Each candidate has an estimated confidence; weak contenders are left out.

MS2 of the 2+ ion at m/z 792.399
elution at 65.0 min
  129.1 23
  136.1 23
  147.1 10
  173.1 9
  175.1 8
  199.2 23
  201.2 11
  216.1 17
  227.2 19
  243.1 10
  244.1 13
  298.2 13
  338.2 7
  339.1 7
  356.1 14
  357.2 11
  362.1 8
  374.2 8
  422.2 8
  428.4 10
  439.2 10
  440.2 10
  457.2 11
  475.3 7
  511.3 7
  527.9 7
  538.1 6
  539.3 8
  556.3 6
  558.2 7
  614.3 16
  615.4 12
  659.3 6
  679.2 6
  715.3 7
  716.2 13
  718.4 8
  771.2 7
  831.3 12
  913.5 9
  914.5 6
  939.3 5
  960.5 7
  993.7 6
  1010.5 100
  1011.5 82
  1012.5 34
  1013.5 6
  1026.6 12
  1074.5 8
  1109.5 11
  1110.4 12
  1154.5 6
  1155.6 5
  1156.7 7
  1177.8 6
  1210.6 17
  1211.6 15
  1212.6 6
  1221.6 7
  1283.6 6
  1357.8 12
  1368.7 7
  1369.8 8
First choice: TNSATVPVLCYYPR [high]
Mods: none
Theoretical neutral mass: 1582.7814 Da
Explained intensity: 43%
Bonds covered: 6 of 13
From protein: Zona pellucida sperm-binding protein 3 (LOC108703555, A0A8J0U2G9)
Precursor neutral mass: 1582.783 Da
Order not shown by the fragments: T1-N2, S3-A4, V8-P13
Ion assignments:
175.1,y1
913.5,y7
1010.5,y8
1109.5,y9
1210.6,y10
1368.7,y12
216.1,b2
374.2,b4
475.3,b5
356.1,b4-18
556.3,b6-18
457.2,b5-18 or y7^2+
136.1,imm Y
914.5,y7 M+1
1011.5,y8 M+1
1211.6,y10 M+1
1369.8,y12 M+1

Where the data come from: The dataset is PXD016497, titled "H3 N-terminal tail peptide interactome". The sample comes from Xenopus laevis. Recorded for this sample: material: egg extract; extract: biotinylated H3.3 N-terminal tail peptide pull-down, streptavidin beads. For digestion, trypsin was used. The mass spectrometer used was Orbitrap Fusion, with HCD as the fragmentation method. Fragment masses are of low resolution, good to about 0.5 m/z.